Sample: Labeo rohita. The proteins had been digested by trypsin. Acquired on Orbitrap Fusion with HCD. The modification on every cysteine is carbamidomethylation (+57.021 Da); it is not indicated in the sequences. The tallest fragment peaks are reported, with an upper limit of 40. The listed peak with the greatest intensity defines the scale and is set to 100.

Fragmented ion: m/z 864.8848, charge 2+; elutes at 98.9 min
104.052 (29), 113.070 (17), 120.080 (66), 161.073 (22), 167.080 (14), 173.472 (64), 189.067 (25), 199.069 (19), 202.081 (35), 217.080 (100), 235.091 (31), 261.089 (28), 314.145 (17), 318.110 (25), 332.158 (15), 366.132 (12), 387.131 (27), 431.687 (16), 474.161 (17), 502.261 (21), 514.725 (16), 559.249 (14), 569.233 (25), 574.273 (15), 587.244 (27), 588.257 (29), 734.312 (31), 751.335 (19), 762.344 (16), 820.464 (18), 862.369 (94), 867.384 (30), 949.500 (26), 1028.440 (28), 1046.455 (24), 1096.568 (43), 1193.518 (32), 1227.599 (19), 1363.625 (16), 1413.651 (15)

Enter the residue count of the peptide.
Residues: 15.

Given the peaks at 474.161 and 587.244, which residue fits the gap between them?
The residue mass of leucine or isoleucine (L/I) is 113.084, which matches the gap of 113.083.

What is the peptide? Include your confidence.
CPESLFQPSFLGMES
Conf.: 0.99

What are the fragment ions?
235.09 (y2), 366.13 (y3), 867.38 (y8), 387.13 (b3), 474.16 (b4), 587.24 (b5), 734.31 (b6), 862.37 (b7), 1046.46 (b9), 1193.52 (b10), 1363.63 (b12), 217.08 (y2-18), 569.23 (b5-18), 1028.44 (b9-18), 559.25 (a5), 161.07 (int GM-28), 189.07 (int GM), 261.09 (int ME), 314.15 (int PSF-18), 318.11 (int GME), 332.16 (int PSF), 502.26 (int PSFLG), 104.05 (immonium M), 120.08 (immonium F)

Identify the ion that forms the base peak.
The peak at m/z 217.080 belongs to y2-18, i.e. the last 2 residues (ES), charge 1+ after loss of water.